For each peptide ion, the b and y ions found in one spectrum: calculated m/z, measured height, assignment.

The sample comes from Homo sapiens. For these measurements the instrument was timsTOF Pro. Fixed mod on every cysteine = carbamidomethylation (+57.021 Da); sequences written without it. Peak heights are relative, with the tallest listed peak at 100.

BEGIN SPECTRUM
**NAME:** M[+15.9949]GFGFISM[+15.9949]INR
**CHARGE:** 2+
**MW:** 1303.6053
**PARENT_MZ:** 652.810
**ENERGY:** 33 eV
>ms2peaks
749.397/100 "y6"
352.133/91 "b3"
289.162/60 "y2"
636.313/57 "y5"
756.339/53 "b7"
549.281/51 "y4"
1100.556/46 "y9"
896.466/39 "y7"
409.154/32 "b4"
669.307/23 "b6"
953.487/21 "y8"
556.222/20 "b5"
1157.577/20 "y10"
END SPECTRUM

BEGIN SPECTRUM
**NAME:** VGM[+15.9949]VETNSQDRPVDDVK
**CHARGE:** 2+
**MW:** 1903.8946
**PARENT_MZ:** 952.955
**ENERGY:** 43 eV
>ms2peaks
304.133/100 "b3"
361.208/92 "y3"
246.181/69 "y2"
747.334/55 "b7"
1502.708/45 "y13"
1659.728/39 "b15"
403.201/36 "b4"
672.356/35 "y6"
532.244/33 "b5"
828.457/30 "y7"
943.484/23 "y8"
END SPECTRUM

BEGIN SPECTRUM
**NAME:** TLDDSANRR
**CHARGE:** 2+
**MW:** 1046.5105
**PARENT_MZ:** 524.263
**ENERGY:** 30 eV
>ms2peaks
833.386/100 "y7"
603.332/84 "y5"
718.359/80 "y6"
946.470/62 "y8"
873.406/58 "b8"
215.139/56 "b2"
330.166/49 "b3"
516.300/46 "y4"
331.220/44 "y2"
445.193/19 "b4"
532.225/18 "b5"
445.263/17 "y3"
603.262/15 "b6"
END SPECTRUM

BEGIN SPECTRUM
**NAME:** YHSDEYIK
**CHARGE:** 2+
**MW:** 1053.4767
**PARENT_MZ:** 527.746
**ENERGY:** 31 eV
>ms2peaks
632.231/100 "b5"
754.362/73 "y6"
795.294/38 "b6"
301.130/35 "b2"
423.260/31 "y3"
891.421/26 "y7"
260.197/25 "y2"
503.188/23 "b4"
552.303/23 "y4"
667.330/20 "y5"
388.162/7 "b3"
908.378/5 "b7"
END SPECTRUM

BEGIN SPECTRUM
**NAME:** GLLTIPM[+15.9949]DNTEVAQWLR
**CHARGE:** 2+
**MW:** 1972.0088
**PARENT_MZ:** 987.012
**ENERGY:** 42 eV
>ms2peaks
385.245/100 "b4"
498.329/67 "b5"
673.378/48 "y5"
474.282/45 "y3"
284.197/41 "b3"
288.203/39 "y2"
1116.580/38 "y9"
772.446/36 "y6"
1475.695/33 "y12"
602.341/32 "y4"
1231.607/28 "y10"
857.444/22 "b8"
1002.537/19 "y8"
901.489/18 "y7"
1378.642/9 "y11"
END SPECTRUM

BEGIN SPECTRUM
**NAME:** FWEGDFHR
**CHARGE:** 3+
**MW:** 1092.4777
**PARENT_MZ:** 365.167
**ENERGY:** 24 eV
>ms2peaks
631.295/100 "y5"
312.178/88 "y2"
760.337/77 "y6"
459.246/60 "y3"
574.273/60 "y4"
316.151/58 "y5++"
287.640/42 "y4++"
334.155/33 "b2"
782.314/16 "b6"
END SPECTRUM